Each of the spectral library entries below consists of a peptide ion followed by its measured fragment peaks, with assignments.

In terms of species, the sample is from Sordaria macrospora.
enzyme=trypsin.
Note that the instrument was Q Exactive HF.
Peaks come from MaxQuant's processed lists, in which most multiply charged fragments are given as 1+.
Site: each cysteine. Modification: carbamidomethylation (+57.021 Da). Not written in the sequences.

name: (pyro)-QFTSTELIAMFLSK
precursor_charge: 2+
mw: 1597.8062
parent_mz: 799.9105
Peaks
120.08;13.7 immonium F
125.07;5.5
129.10;15.2 y1-H2O
130.09;9.2 y1-NH3
136.08;6.1
143.08;9.9
147.11;14.6 y1
153.07;15.8
161.09;7.7 int. TS-CO
171.08;30.8 int. TS-H2O
175.12;5.2
189.09;5.0 int. TS
203.09;5.8 int. AM
213.09;8.2 int. TE-H2O
216.13;10.5 y2-H2O
231.10;8.4 int. TE
231.12;7.1 a2
233.16;4.8
234.15;56.9 y2
243.13;6.0 int. EL
254.11;7.9
259.11;13.7 b2
279.11;6.8
282.11;9.5
298.21;5.6 int. LIA
300.12;9.5
314.15;7.8
316.17;6.6 int. IAM
332.16;13.9 a3
342.15;10.1 b3-H2O
344.18;7.4 int. TEL
347.23;42.3 y3
350.15;23.4 int. AMF
360.16;93.4 b3
395.19;7.5
401.18;14.2
411.17;25.8
419.18;4.8 int. TSTE
429.18;27.9 b4-H2O
435.24;7.8
447.19;12.5 b4
463.24;14.7 int. IAMF
494.21;8.5
494.30;52.4 y4
512.22;50.4
530.23;34.7 b5-H2O
532.26;4.7
548.33;4.9
576.33;8.5
625.34;36.1 y5
641.26;17.8
659.27;57.5 b6-H2O
677.28;18.9 b6
696.38;100.0 y6
705.36;4.5
754.34;8.6
790.36;17.5 b7
809.46;65.9 y7
903.44;8.9 b8
922.55;50.6 y8
1033.58;5.6 y9-H2O
1051.59;35.7 y9
1152.64;17.5 y10
1239.66;8.3 y11
P(correct): 0.99

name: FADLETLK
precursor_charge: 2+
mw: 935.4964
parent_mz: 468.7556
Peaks
70.07;3.3
72.08;9.6
84.05;1.6 immonium E-H2O
84.08;5.2 immonium K-NH3
86.10;33.7 immonium L/I
87.06;2.8
88.04;6.2 immonium D
120.08;100.0 immonium F
129.10;9.5 y1-H2O
130.09;6.1 y1-NH3
136.08;7.5
141.10;2.2
147.11;13.6 y1
155.12;5.8
159.11;2.7
175.12;2.1
183.11;8.6
191.12;33.7 a2
199.18;3.9
200.14;39.4
201.13;3.2
213.09;1.8
217.11;6.2
219.11;10.3 b2
228.13;6.2
229.12;4.2 int. DL
260.20;5.8 y2
268.13;3.0
279.17;1.7
282.18;6.1
286.14;2.0
307.16;1.5
310.18;10.3
328.19;1.0
334.14;3.0 b3
358.16;2.9 int. DLE
361.25;8.8 y3
381.21;6.4
399.23;2.9
416.24;2.4
441.20;5.9
459.21;3.2 int. DLET
472.28;2.1 y4-H2O
490.29;3.5 y4
512.24;2.0
534.29;3.9
577.30;3.3
595.31;8.2
603.37;9.2 y5
662.39;5.1
708.39;13.1
718.40;24.0 y6
789.44;15.5 y7
901.47;5.0
P(correct): 0.99

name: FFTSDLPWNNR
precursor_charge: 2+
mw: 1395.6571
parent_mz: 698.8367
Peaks
101.07;7.9
102.06;8.7
120.08;100.0 immonium F
129.10;33.6
130.09;8.4
136.08;76.8
147.11;19.6
159.09;9.9 immonium W
169.13;12.8
171.11;9.9
173.09;7.9
173.13;31.9
175.12;21.6 y1
183.15;9.3
185.17;25.8
187.11;9.1
197.13;14.5
201.12;14.2
211.14;13.8
213.16;18.6
215.14;9.5
226.16;6.7
227.10;7.9
243.13;6.9
244.13;7.1
244.17;38.8
249.16;39.4
256.13;20.7
267.15;63.8 a2
277.15;21.8
295.14;27.9 b2
304.12;9.0 int. TSD
310.21;8.6
327.20;11.6
350.17;8.0
355.20;14.6
378.17;7.1
407.23;15.4
421.21;6.9
438.23;8.5
456.25;8.3
513.34;36.1
519.30;9.0
538.27;7.7
589.29;7.2 y4
637.34;9.4
669.31;8.0 y5-NH3
686.34;93.3 y5
749.39;9.8
784.41;7.7
799.42;43.7 y6
845.49;7.9
882.45;10.4
887.44;13.0
905.46;7.3
914.45;14.7 y7
958.47;14.9
973.55;7.6
990.57;7.8
1001.48;24.5 y8
1038.46;22.6
1086.64;7.8
1102.53;42.8 y9
1282.74;18.0
P(correct): 0.99